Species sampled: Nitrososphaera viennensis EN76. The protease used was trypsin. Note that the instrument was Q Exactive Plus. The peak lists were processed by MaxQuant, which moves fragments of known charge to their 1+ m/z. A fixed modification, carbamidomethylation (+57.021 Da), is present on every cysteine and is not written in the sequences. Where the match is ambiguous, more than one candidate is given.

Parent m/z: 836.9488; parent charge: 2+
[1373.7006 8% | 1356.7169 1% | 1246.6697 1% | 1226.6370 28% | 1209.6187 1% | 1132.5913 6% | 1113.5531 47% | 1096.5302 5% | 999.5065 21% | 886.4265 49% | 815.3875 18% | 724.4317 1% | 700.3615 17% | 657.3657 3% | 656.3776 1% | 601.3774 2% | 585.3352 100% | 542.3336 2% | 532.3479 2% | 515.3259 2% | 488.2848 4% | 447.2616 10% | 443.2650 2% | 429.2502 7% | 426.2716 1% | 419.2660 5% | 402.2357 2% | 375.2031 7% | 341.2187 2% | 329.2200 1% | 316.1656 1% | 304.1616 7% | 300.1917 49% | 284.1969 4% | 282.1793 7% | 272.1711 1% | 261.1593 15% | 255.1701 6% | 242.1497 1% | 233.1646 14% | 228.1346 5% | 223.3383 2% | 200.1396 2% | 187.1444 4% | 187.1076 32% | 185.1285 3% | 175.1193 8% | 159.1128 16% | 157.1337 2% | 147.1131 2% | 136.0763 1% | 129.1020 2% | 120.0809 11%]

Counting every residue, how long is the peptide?
Its length is 15 residues.

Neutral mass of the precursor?
Evaluating 2 × (m/z − 1.00728) gives 1671.883 Da.

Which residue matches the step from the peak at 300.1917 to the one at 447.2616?
Between the peaks lies a gap of 147.0699, matching phenylalanine (F), for which the residue mass is 147.0684.

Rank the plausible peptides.
SVLFLNLADDPAIER
Confidence: 99%

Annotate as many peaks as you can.
585.34 y5 | 300.19 b3 | 886.43 y8 | 1113.55 y10 | 187.11 b2 | 1226.64 y11 | 999.51 y9 | 815.39 y7 | 700.36 y6 | 159.11 a2 | 261.16 internal LF | 233.16 internal LF-CO | 120.08 imm. F | 447.26 b4 | 175.12 y1 | 1373.70 y12 | 429.25 b4-H2O | 375.20 internal FLN | 282.18 b3-H2O | 304.16 y2 | 228.13 internal LN | 1096.53 y10-NH3 | 419.27 a4 | 488.28 y4 | 657.37 b6-NH3 | 185.13 internal LA | 157.13 internal LA-CO | 542.33 b5-H2O | 200.14 internal LN-CO | 341.22 internal LNL | 656.38 b6-H2O | 1209.62 y11-NH3

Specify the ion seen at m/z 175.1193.
That peak, m/z 175.1193, is y1: the last residue (R), charge 1+.

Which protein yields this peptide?
A-type ATP synthase subunit B (atpB, A0A060HSU8), residues 212 to 226.